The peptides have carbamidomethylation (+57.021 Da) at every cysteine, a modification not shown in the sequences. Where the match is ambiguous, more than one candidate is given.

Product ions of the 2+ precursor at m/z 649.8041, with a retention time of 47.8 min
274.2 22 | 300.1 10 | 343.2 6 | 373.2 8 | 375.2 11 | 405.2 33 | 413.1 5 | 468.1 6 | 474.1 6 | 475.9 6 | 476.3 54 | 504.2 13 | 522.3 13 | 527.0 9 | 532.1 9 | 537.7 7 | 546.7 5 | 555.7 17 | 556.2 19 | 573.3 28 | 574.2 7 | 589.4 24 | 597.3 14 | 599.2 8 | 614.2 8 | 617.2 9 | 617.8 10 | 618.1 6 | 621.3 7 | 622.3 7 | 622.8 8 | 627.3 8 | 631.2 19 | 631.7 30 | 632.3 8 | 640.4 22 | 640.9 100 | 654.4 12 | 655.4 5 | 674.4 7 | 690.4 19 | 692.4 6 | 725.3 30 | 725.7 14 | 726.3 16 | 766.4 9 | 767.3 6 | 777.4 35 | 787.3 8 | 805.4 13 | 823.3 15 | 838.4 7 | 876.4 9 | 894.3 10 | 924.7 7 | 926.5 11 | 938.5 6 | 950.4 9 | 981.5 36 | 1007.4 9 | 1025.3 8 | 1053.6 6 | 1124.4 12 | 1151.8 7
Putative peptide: STEGM[+15.9949]STIAMVR
Estimated probability: 0.99
Modified residues: oxidation on M5; Molecular formula: C51H91N15O20S2; Mass error: -5.4 ppm; Bonds covered: 10 of 11; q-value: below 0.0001; Neutral mass: 1297.594 Da
Explained peaks:
274.2 22 = y2 | 300.1 10 = b3-H2O | 343.2 6 = unknown | 373.2 8 = unknown | 375.2 11 = b4 | 405.2 33 = y3 | 413.1 5 = unknown | 468.1 6 = unknown | 474.1 6 = unknown | 475.9 6 = unknown | 476.3 54 = y4 | 504.2 13 = b5-H2O | 522.3 13 = b5 | 527.0 9 = unknown | 532.1 9 = unknown | 537.7 7 = unknown | 546.7 5 = unknown | 555.7 17 = y10++ | 556.2 19 = unknown | 573.3 28 = unknown | 574.2 7 = unknown | 589.4 24 = y5 | 597.3 14 = unknown | 599.2 8 = unknown | 614.2 8 = unknown | 617.2 9 = unknown | 617.8 10 = unknown | 618.1 6 = unknown | 621.3 7 = unknown | 622.3 7 = unknown | 622.8 8 = unknown | 627.3 8 = unknown | 631.2 19 = unknown | 631.7 30 = unknown | 632.3 8 = unknown | 640.4 22 = unknown | 640.9 100 = precursor-H2O++ | 654.4 12 = unknown | 655.4 5 = unknown | 674.4 7 = unknown | 690.4 19 = y6 | 692.4 6 = b7-H2O | 725.3 30 = unknown | 725.7 14 = unknown | 726.3 16 = unknown | 766.4 9 = unknown | 767.3 6 = unknown | 777.4 35 = y7 | 787.3 8 = unknown | 805.4 13 = b8-H2O | 823.3 15 = b8 | 838.4 7 = unknown | 876.4 9 = b9-H2O | 894.3 10 = b9 | 924.7 7 = unknown | 926.5 11 = unknown | 938.5 6 = unknown | 950.4 9 = unknown | 981.5 36 = y9 | 1007.4 9 = b10-H2O | 1025.3 8 = b10 | 1053.6 6 = unknown | 1124.4 12 = b11 | 1151.8 7 = unknown

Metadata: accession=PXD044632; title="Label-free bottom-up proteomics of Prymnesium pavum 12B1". The analysed material came from Prymnesium parvum. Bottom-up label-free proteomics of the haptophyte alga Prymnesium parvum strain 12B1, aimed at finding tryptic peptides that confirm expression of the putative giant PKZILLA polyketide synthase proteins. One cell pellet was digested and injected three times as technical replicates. Sample conditions: strain: 12B1; material: lyophilized cell pellet; extract: tryptic peptides (urea/SDS lysate). Enzyme used for proteolysis: trypsin. Acquisition: CID on Orbitrap Fusion. Fragment m/z values are accurate only to about 0.5.